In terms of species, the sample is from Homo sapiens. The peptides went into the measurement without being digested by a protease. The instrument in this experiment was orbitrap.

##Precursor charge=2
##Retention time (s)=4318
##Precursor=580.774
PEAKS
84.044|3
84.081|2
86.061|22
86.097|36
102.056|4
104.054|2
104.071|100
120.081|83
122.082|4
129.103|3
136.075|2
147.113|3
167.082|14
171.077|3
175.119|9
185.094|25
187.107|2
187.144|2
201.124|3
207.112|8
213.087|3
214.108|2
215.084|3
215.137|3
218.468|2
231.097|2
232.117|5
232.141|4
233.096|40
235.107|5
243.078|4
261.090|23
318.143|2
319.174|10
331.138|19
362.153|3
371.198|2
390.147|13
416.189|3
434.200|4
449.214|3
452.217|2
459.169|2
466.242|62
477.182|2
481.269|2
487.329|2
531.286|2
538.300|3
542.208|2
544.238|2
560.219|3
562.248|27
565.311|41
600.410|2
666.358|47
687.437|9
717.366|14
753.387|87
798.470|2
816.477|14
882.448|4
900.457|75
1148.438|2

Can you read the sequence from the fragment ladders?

The precursor sits at m/z 580.774 with charge 2+, so the neutral mass is 1159.533 Da.

y series read C-terminus first; origin at water plus a proton (19.018):
y1 175.119: +156.101 = R
y2 232.141: +57.022 = G
y3 319.174: +87.033 = S
y4 466.242: +147.068 = F
y5 565.311: +99.069 = V
y6 666.358: +101.047 = T
y7 753.387: +87.029 = S
y8 900.457: +147.070 = F
How far from the last y ion to MH+? 260.08 = a gap that may be E + M (this step gives no order)

That gives <260.08>FSTVFSGR; these steps do not settle the rest.

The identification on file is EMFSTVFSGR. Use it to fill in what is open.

Gap 260.08 -> EM (260.083)
Whole peptide: calculated 1159.533 Da, measured 1159.533.

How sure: confident, 99%
Ion assignments: immonium E-H2O (84.044) | a1 (102.056) | immonium M (104.054) | immonium F (120.081) | y1 (175.119) | internal TV (201.124) | internal FS-CO (207.112) | y2 (232.141) | a2 (233.096) | internal FS (235.107) | b2-H2O (243.078) | b2 (261.090) | y3 (319.174) | b3-H2O (390.147) | y4-NH3 (449.214) | y4 (466.242) | b4-H2O (477.182) | y5 (565.311) | y6 (666.358) | y7 (753.387) | y8-H2O (882.448) | y8 (900.457)